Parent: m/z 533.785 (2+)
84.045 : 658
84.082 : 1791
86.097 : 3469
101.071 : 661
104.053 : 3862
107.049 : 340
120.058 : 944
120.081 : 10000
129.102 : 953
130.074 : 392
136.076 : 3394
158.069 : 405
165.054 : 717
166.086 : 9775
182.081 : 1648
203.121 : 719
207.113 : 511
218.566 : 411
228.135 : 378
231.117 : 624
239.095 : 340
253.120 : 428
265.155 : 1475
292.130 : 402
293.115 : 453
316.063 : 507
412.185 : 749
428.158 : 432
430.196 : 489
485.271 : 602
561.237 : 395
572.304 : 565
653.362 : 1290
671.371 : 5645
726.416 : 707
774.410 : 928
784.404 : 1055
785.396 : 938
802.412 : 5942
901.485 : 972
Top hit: KLNESVMVF (secure)
Modified residues: none
Calculated monoisotopic mass: 1065.5529 Da
Share of listed intensity explained: 75%
Cleavages seen: 5 of 8
Precursor neutral mass: 1065.555 Da
Peak assignments:
y1+	166.086
y2+	265.155
b4+	485.271
b5+	572.304
b6+	671.371
b7+	802.412
b8+	901.485
b6-H2O+	653.362
b7-H2O+	784.404
VM-CO internal	203.121
LN internal	228.135
VM internal	231.117
NESV internal	430.196
imm(E-H2O)	84.045
imm(K-NH3)	84.082
imm(L/I)	86.097
imm(M)	104.053
imm(F)	120.081

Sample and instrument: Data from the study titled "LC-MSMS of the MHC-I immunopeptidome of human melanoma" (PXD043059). Material from Homo sapiens was analysed. Conditions of this sample: extract: MHC class I immunoprecipitated peptides. Enzyme field: none; sample not digested. The peptides were measured on orbitrap.